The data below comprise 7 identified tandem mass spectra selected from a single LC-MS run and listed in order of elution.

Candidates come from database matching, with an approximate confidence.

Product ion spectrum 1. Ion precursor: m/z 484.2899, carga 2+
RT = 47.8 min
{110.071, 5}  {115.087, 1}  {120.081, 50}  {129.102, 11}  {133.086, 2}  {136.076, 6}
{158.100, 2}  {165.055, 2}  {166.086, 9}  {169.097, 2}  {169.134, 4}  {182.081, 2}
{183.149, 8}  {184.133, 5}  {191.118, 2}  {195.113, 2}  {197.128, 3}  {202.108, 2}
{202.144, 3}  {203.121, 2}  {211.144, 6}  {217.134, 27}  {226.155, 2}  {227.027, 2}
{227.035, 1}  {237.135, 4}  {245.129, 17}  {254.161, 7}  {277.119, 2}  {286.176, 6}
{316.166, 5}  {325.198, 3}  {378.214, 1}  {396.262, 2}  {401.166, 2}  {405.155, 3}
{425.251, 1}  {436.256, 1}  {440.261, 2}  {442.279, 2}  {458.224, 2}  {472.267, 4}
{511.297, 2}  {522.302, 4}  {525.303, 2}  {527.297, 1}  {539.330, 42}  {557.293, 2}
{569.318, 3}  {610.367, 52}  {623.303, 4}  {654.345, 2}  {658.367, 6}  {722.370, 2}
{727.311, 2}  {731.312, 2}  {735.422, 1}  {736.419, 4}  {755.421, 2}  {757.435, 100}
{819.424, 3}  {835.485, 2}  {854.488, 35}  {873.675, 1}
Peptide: LPFAPRPAV, very strong
Monoisotopic mass: 966.5651 Da | Residues the ladder does not order: P7-V9
Fragment annotation:
{110.071, 5}(?)  {115.087, 1}(?)  {120.081, 50}(imm F)  {129.102, 11}(?)  {133.086, 2}(?)  {136.076, 6}(?)
{158.100, 2}(?)  {165.055, 2}(?)  {166.086, 9}(?)  {169.097, 2}(AP internal)  {169.134, 4}(?)  {182.081, 2}(?)
{183.149, 8}(a2)  {184.133, 5}(?)  {191.118, 2}(?)  {195.113, 2}(?)  {197.128, 3}(?)  {202.108, 2}(?)
{202.144, 3}(?)  {203.121, 2}(?)  {211.144, 6}(b2)  {217.134, 27}(PF-CO internal)  {226.155, 2}(?)  {227.027, 2}(?)
{227.035, 1}(?)  {237.135, 4}(?)  {245.129, 17}(PF internal)  {254.161, 7}(PR internal)  {277.119, 2}(?)  {286.176, 6}(y3)
{316.166, 5}(PFA internal)  {325.198, 3}(APR internal)  {378.214, 1}(?)  {396.262, 2}(?)  {401.166, 2}(?)  {405.155, 3}(?)
{425.251, 1}(y4-NH3)  {436.256, 1}(?)  {440.261, 2}(?)  {442.279, 2}(y4)  {458.224, 2}(?)  {472.267, 4}(FAPR internal)
{511.297, 2}(?)  {522.302, 4}(y5-NH3)  {525.303, 2}(?)  {527.297, 1}(?)  {539.330, 42}(y5)  {557.293, 2}(?)
{569.318, 3}(PFAPR internal)  {610.367, 52}(y6)  {623.303, 4}(?)  {654.345, 2}(?)  {658.367, 6}(?)  {722.370, 2}(?)
{727.311, 2}(?)  {731.312, 2}(?)  {735.422, 1}(?)  {736.419, 4}(?)  {755.421, 2}(?)  {757.435, 100}(y7)
{819.424, 3}(?)  {835.485, 2}(?)  {854.488, 35}(y8)  {873.675, 1}(?)

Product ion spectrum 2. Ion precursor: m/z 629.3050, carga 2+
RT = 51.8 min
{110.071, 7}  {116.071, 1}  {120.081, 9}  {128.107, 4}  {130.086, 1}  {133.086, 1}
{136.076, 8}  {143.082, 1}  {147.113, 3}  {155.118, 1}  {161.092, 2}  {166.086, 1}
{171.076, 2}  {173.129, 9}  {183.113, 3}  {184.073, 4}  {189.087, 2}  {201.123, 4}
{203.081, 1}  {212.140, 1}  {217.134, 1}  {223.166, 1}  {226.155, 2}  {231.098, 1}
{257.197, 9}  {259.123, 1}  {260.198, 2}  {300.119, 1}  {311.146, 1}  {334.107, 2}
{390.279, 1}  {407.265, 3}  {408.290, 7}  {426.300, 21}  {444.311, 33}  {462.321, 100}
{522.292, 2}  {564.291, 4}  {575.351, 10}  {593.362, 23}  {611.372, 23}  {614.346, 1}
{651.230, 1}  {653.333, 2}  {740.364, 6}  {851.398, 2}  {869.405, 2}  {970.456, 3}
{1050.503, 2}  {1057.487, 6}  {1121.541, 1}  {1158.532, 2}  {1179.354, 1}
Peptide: VTSTESMDFLK, very strong
Monoisotopic mass: 1256.5959 Da | Residues the ladder does not order: none
Fragment annotation:
{110.071, 7}(?)  {116.071, 1}(?)  {120.081, 9}(imm F)  {128.107, 4}(?)  {130.086, 1}(y1-NH3)  {133.086, 1}(?)
{136.076, 8}(?)  {143.082, 1}(?)  {147.113, 3}(y1)  {155.118, 1}(?)  {161.092, 2}(?)  {166.086, 1}(?)
{171.076, 2}(?)  {173.129, 9}(a2)  {183.113, 3}(b2-H2O)  {184.073, 4}(?)  {189.087, 2}(?)  {201.123, 4}(b2)
{203.081, 1}(?)  {212.140, 1}(?)  {217.134, 1}(?)  {223.166, 1}(?)  {226.155, 2}(?)  {231.098, 1}(?)
{257.197, 9}(?)  {259.123, 1}(?)  {260.198, 2}(y2)  {300.119, 1}(?)  {311.146, 1}(?)  {334.107, 2}(?)
{390.279, 1}(?)  {407.265, 3}(y3)  {408.290, 7}(?)  {426.300, 21}(?)  {444.311, 33}(?)  {462.321, 100}(?)
{522.292, 2}(y4)  {564.291, 4}(?)  {575.351, 10}(?)  {593.362, 23}(?)  {611.372, 23}(?)  {614.346, 1}(?)
{651.230, 1}(?)  {653.333, 2}(y5)  {740.364, 6}(y6)  {851.398, 2}(y7-H2O)  {869.405, 2}(y7)  {970.456, 3}(y8)
{1050.503, 2}(?)  {1057.487, 6}(y9)  {1121.541, 1}(?)  {1158.532, 2}(y10)  {1179.354, 1}(?)

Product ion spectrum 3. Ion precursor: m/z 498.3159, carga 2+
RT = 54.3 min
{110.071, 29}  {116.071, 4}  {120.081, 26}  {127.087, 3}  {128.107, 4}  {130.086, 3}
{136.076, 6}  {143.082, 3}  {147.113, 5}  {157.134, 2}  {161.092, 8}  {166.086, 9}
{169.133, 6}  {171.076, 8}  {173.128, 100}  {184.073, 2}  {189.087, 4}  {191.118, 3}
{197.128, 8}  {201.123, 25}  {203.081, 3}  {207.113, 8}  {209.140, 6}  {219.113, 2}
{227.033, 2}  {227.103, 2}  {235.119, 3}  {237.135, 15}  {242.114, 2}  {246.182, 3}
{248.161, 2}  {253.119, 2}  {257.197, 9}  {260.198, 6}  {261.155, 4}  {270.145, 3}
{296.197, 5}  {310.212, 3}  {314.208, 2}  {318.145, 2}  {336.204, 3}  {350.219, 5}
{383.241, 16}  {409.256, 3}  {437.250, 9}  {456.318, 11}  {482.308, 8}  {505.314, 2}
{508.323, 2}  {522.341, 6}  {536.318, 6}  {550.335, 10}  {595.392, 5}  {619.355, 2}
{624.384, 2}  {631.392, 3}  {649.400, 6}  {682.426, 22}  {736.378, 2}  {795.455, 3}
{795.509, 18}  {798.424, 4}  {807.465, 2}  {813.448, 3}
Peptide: SILSIVHVK, very strong
Monoisotopic mass: 994.6175 Da | Residues the ladder does not order: S1-I2
Fragment annotation:
{110.071, 29}(imm H)  {116.071, 4}(?)  {120.081, 26}(?)  {127.087, 3}(?)  {128.107, 4}(?)  {130.086, 3}(y1-NH3)
{136.076, 6}(?)  {143.082, 3}(?)  {147.113, 5}(y1)  {157.134, 2}(?)  {161.092, 8}(?)  {166.086, 9}(?)
{169.133, 6}(?)  {171.076, 8}(?)  {173.128, 100}(a2)  {184.073, 2}(?)  {189.087, 4}(?)  {191.118, 3}(?)
{197.128, 8}(?)  {201.123, 25}(b2)  {203.081, 3}(?)  {207.113, 8}(?)  {209.140, 6}(VH-CO internal)  {219.113, 2}(?)
{227.033, 2}(?)  {227.103, 2}(?)  {235.119, 3}(?)  {237.135, 15}(VH internal)  {242.114, 2}(?)  {246.182, 3}(y2)
{248.161, 2}(?)  {253.119, 2}(?)  {257.197, 9}(?)  {260.198, 6}(?)  {261.155, 4}(?)  {270.145, 3}(?)
{296.197, 5}(b3-H2O)  {310.212, 3}(?)  {314.208, 2}(b3)  {318.145, 2}(?)  {336.204, 3}(VHV internal)  {350.219, 5}(IVH internal)
{383.241, 16}(y3)  {409.256, 3}(?)  {437.250, 9}(SIVH internal)  {456.318, 11}(?)  {482.308, 8}(y4)  {505.314, 2}(?)
{508.323, 2}(?)  {522.341, 6}(?)  {536.318, 6}(?)  {550.335, 10}(?)  {595.392, 5}(y5)  {619.355, 2}(?)
{624.384, 2}(?)  {631.392, 3}(?)  {649.400, 6}(?)  {682.426, 22}(y6)  {736.378, 2}(?)  {795.455, 3}(?)
{795.509, 18}(y7)  {798.424, 4}(?)  {807.465, 2}(?)  {813.448, 3}(?)

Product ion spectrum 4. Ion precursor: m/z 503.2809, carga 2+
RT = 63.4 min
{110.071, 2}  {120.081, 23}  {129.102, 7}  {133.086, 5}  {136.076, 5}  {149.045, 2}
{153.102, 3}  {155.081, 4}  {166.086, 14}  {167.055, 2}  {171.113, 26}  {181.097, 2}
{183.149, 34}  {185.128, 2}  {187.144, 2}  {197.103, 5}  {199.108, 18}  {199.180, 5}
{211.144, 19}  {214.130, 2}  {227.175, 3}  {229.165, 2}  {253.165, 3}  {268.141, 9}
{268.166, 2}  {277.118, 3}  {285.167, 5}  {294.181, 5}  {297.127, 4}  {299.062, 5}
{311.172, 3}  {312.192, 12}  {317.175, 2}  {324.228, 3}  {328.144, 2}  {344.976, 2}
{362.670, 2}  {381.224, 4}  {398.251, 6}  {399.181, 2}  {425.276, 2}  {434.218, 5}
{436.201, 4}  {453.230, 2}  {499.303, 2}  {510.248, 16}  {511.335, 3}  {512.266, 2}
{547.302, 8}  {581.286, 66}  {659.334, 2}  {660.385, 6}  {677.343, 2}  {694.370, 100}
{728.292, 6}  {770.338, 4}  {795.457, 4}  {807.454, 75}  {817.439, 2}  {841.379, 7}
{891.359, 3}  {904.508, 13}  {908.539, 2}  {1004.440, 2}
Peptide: TPLLAGRMF, very strong
Monoisotopic mass: 1004.5477 Da | Residues the ladder does not order: none
Fragment annotation:
{110.071, 2}(?)  {120.081, 23}(imm F)  {129.102, 7}(?)  {133.086, 5}(?)  {136.076, 5}(?)  {149.045, 2}(?)
{153.102, 3}(?)  {155.081, 4}(?)  {166.086, 14}(y1)  {167.055, 2}(?)  {171.113, 26}(a2)  {181.097, 2}(b2-H2O)
{183.149, 34}(PL-CO internal)  {185.128, 2}(LA internal)  {187.144, 2}(?)  {197.103, 5}(?)  {199.108, 18}(b2)  {199.180, 5}(LL-CO internal)
{211.144, 19}(PL internal)  {214.130, 2}(GR internal)  {227.175, 3}(LL internal)  {229.165, 2}(?)  {253.165, 3}(?)  {268.141, 9}(?)
{268.166, 2}(?)  {277.118, 3}(?)  {285.167, 5}(AGR internal)  {294.181, 5}(b3-H2O)  {297.127, 4}(y2)  {299.062, 5}(?)
{311.172, 3}(?)  {312.192, 12}(b3)  {317.175, 2}(?)  {324.228, 3}(PLL internal)  {328.144, 2}(?)  {344.976, 2}(?)
{362.670, 2}(?)  {381.224, 4}(?)  {398.251, 6}(LAGR internal)  {399.181, 2}(?)  {425.276, 2}(b4)  {434.218, 5}(?)
{436.201, 4}(y3-NH3)  {453.230, 2}(y3)  {499.303, 2}(?)  {510.248, 16}(y4)  {511.335, 3}(?)  {512.266, 2}(?)
{547.302, 8}(?)  {581.286, 66}(y5)  {659.334, 2}(?)  {660.385, 6}(?)  {677.343, 2}(y6-NH3)  {694.370, 100}(y6)
{728.292, 6}(?)  {770.338, 4}(?)  {795.457, 4}(?)  {807.454, 75}(y7)  {817.439, 2}(?)  {841.379, 7}(?)
{891.359, 3}(?)  {904.508, 13}(y8)  {908.539, 2}(?)  {1004.440, 2}(?)

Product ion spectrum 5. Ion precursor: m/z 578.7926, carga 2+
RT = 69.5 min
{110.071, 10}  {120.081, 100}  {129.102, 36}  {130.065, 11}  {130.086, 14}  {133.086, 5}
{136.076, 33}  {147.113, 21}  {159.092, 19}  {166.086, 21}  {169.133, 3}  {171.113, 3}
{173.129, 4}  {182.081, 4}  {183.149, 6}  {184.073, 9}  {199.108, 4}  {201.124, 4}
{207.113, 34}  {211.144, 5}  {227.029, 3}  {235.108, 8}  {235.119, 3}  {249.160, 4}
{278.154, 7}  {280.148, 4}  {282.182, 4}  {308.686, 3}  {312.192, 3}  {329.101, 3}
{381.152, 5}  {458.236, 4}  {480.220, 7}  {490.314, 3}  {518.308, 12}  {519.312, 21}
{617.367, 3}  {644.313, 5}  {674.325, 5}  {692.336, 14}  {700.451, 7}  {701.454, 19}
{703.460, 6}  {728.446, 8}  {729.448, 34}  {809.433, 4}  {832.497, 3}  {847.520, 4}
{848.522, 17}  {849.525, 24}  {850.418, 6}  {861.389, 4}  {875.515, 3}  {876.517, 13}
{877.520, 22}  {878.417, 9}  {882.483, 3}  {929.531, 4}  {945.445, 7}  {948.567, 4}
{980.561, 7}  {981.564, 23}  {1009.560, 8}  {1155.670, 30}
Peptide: SFSNKQWIF, strong
Monoisotopic mass: 1155.5713 Da | Residues the ladder does not order: S1-F2, S3-Q6
Fragment annotation:
{110.071, 10}(?)  {120.081, 100}(imm F)  {129.102, 36}(?)  {130.065, 11}(?)  {130.086, 14}(?)  {133.086, 5}(?)
{136.076, 33}(?)  {147.113, 21}(?)  {159.092, 19}(imm W)  {166.086, 21}(y1)  {169.133, 3}(?)  {171.113, 3}(?)
{173.129, 4}(?)  {182.081, 4}(?)  {183.149, 6}(?)  {184.073, 9}(?)  {199.108, 4}(?)  {201.124, 4}(?)
{207.113, 34}(a2)  {211.144, 5}(?)  {227.029, 3}(?)  {235.108, 8}(b2)  {235.119, 3}(?)  {249.160, 4}(?)
{278.154, 7}(?)  {280.148, 4}(?)  {282.182, 4}(?)  {308.686, 3}(?)  {312.192, 3}(?)  {329.101, 3}(?)
{381.152, 5}(?)  {458.236, 4}(SNKQ internal)  {480.220, 7}(?)  {490.314, 3}(?)  {518.308, 12}(?)  {519.312, 21}(?)
{617.367, 3}(?)  {644.313, 5}(?)  {674.325, 5}(b6-H2O)  {692.336, 14}(b6)  {700.451, 7}(?)  {701.454, 19}(?)
{703.460, 6}(?)  {728.446, 8}(?)  {729.448, 34}(?)  {809.433, 4}(?)  {832.497, 3}(?)  {847.520, 4}(?)
{848.522, 17}(?)  {849.525, 24}(?)  {850.418, 6}(a7)  {861.389, 4}(b7-NH3)  {875.515, 3}(?)  {876.517, 13}(?)
{877.520, 22}(?)  {878.417, 9}(b7)  {882.483, 3}(?)  {929.531, 4}(?)  {945.445, 7}(?)  {948.567, 4}(?)
{980.561, 7}(?)  {981.564, 23}(?)  {1009.560, 8}(?)  {1155.670, 30}(?)

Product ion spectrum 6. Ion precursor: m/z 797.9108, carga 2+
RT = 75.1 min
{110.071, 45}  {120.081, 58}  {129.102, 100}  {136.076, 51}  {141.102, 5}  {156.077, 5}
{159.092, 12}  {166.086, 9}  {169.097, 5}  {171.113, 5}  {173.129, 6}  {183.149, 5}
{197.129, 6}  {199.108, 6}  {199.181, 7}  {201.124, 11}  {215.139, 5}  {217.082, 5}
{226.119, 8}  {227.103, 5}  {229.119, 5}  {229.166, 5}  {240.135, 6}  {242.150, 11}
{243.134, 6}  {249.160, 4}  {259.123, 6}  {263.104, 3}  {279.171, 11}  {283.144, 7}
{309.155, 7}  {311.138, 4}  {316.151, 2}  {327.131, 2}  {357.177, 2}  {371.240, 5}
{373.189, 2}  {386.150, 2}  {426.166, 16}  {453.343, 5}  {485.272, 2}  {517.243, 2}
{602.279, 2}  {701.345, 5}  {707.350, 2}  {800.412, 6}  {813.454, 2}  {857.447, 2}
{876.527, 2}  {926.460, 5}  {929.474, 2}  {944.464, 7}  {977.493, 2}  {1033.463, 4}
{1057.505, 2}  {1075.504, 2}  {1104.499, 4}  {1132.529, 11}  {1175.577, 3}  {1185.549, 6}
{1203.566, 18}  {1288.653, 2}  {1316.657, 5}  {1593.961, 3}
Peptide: VKEQSEVGSMGALLF, very strong
Monoisotopic mass: 1593.8072 Da | Residues the ladder does not order: V1-Q4, S5-E6
Fragment annotation:
{110.071, 45}(?)  {120.081, 58}(imm F)  {129.102, 100}(?)  {136.076, 51}(?)  {141.102, 5}(?)  {156.077, 5}(?)
{159.092, 12}(?)  {166.086, 9}(y1)  {169.097, 5}(?)  {171.113, 5}(?)  {173.129, 6}(?)  {183.149, 5}(?)
{197.129, 6}(?)  {199.108, 6}(?)  {199.181, 7}(?)  {201.124, 11}(?)  {215.139, 5}(?)  {217.082, 5}(?)
{226.119, 8}(?)  {227.103, 5}(?)  {229.119, 5}(?)  {229.166, 5}(?)  {240.135, 6}(?)  {242.150, 11}(GAL internal)
{243.134, 6}(?)  {249.160, 4}(?)  {259.123, 6}(?)  {263.104, 3}(?)  {279.171, 11}(y2)  {283.144, 7}(?)
{309.155, 7}(?)  {311.138, 4}(?)  {316.151, 2}(SEV internal)  {327.131, 2}(?)  {357.177, 2}(?)  {371.240, 5}(?)
{373.189, 2}(MGAL internal)  {386.150, 2}(?)  {426.166, 16}(?)  {453.343, 5}(?)  {485.272, 2}(b4)  {517.243, 2}(?)
{602.279, 2}(b12++)  {701.345, 5}(b6)  {707.350, 2}(?)  {800.412, 6}(b7)  {813.454, 2}(?)  {857.447, 2}(b8)
{876.527, 2}(?)  {926.460, 5}(b9-H2O)  {929.474, 2}(?)  {944.464, 7}(b9)  {977.493, 2}(?)  {1033.463, 4}(?)
{1057.505, 2}(b10-H2O)  {1075.504, 2}(b10)  {1104.499, 4}(?)  {1132.529, 11}(b11)  {1175.577, 3}(a12)  {1185.549, 6}(b12-H2O)
{1203.566, 18}(b12)  {1288.653, 2}(a13)  {1316.657, 5}(b13)  {1593.961, 3}(?)

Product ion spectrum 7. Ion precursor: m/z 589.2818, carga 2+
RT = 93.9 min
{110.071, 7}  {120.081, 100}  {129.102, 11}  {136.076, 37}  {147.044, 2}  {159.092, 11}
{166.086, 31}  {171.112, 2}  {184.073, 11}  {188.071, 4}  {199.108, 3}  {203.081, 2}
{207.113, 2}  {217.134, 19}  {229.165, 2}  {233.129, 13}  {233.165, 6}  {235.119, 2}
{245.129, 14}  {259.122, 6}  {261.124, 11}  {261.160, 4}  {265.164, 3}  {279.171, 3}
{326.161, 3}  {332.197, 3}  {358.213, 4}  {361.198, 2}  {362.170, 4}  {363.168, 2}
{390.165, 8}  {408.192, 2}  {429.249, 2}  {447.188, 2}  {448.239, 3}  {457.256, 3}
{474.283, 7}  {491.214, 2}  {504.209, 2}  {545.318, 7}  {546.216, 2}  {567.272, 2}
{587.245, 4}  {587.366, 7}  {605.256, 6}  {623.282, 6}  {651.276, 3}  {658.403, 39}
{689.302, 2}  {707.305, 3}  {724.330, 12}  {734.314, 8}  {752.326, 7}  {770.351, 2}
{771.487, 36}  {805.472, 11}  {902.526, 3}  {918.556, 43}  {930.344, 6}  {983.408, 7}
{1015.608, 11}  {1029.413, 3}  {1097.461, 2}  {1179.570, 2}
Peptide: TPYEGGFFLF, very strong
Monoisotopic mass: 1176.5492 Da | Residues the ladder does not order: T1-P2
Fragment annotation:
{110.071, 7}(?)  {120.081, 100}(imm F)  {129.102, 11}(?)  {136.076, 37}(imm Y)  {147.044, 2}(?)  {159.092, 11}(?)
{166.086, 31}(y1)  {171.112, 2}(a2)  {184.073, 11}(?)  {188.071, 4}(?)  {199.108, 3}(b2)  {203.081, 2}(?)
{207.113, 2}(?)  {217.134, 19}(?)  {229.165, 2}(?)  {233.129, 13}(?)  {233.165, 6}(?)  {235.119, 2}(?)
{245.129, 14}(?)  {259.122, 6}(?)  {261.124, 11}(?)  {261.160, 4}(y2-H2O)  {265.164, 3}(?)  {279.171, 3}(y2)
{326.161, 3}(?)  {332.197, 3}(?)  {358.213, 4}(?)  {361.198, 2}(?)  {362.170, 4}(b3)  {363.168, 2}(?)
{390.165, 8}(PYE internal)  {408.192, 2}(?)  {429.249, 2}(?)  {447.188, 2}(PYEG internal)  {448.239, 3}(?)  {457.256, 3}(?)
{474.283, 7}(?)  {491.214, 2}(b4)  {504.209, 2}(PYEGG internal)  {545.318, 7}(?)  {546.216, 2}(?)  {567.272, 2}(?)
{587.245, 4}(b6-H2O)  {587.366, 7}(?)  {605.256, 6}(b6)  {623.282, 6}(?)  {651.276, 3}(PYEGGF internal)  {658.403, 39}(?)
{689.302, 2}(?)  {707.305, 3}(?)  {724.330, 12}(a7)  {734.314, 8}(b7-H2O)  {752.326, 7}(b7)  {770.351, 2}(?)
{771.487, 36}(?)  {805.472, 11}(?)  {902.526, 3}(?)  {918.556, 43}(?)  {930.344, 6}(?)  {983.408, 7}(?)
{1015.608, 11}(?)  {1029.413, 3}(?)  {1097.461, 2}(?)  {1179.570, 2}(?)
Further peaks fit a co-eluting peptide: YPFLAIWRL (2+), giving 261.124 b2; 408.192 b3; 474.283 y3; 587.366 y4; 658.403 y5; 771.487 y6; 918.556 y7; 1015.608 y8

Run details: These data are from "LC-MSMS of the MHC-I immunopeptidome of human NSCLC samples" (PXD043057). Sample from Homo sapiens. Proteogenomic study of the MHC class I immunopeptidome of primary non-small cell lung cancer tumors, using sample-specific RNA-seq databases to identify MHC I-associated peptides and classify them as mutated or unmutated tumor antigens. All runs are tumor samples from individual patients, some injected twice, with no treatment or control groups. The sample: material: lung tumor tissue; clinical group: non-small cell lung carcinoma; extract: MHC class I immunoprecipitation (W6/32), eluted peptides. Digestion: none; peptides measured without protease treatment. For these measurements the instrument was orbitrap.